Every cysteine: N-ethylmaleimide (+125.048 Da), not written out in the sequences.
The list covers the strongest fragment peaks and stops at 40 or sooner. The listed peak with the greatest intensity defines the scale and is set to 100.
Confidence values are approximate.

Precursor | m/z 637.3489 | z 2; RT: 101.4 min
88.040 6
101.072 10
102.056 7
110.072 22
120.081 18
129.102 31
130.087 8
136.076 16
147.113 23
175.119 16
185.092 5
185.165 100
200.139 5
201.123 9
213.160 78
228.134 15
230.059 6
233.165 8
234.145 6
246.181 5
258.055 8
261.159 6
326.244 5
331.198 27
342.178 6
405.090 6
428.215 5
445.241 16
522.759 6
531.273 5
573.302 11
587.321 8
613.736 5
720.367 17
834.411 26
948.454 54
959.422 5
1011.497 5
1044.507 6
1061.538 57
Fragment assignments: y1 +K = 147.113, y2 +S = 234.145, y3 +P = 331.198, y4 +N = 445.241, y5 +Q = 573.302, y6 +F = 720.367, y7 +N = 834.411, y8 +N = 948.454, y9 +I = 1061.538, y9²⁺ = 531.273, b2 +LV = 213.160, b3 +I = 326.244, y1-H2O = 129.102, y1-NH3 = 130.087, y4-NH3 = 428.215, y9-NH3 = 1044.507, y9-NH3²⁺ = 522.759, a2 = 185.165, int. PS = 185.092, int. IN-CO = 200.139, int. IN = 228.134, int. INN = 342.178, imm. Q = 101.072, imm. F = 120.081
Peptide call: LVINNFQNPSK
Assignment confidence: high, 99%
Monoisotopic mass: 1272.6826 Da; Precursor mass error: +0.5 ppm; Matched intensity: 80%; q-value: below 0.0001; Neutral mass: 1272.683 Da; Residues the ladder does not order: L1-V2

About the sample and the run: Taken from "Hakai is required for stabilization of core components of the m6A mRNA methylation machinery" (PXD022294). Sample source (organism): Drosophila melanogaster. Sample details: strain: S2R+; material: cells; genotype: control knockdown (lacZ dsRNA). For digestion, trypsin was used. Fragment spectra were generated by HCD and measured on Q Exactive Plus.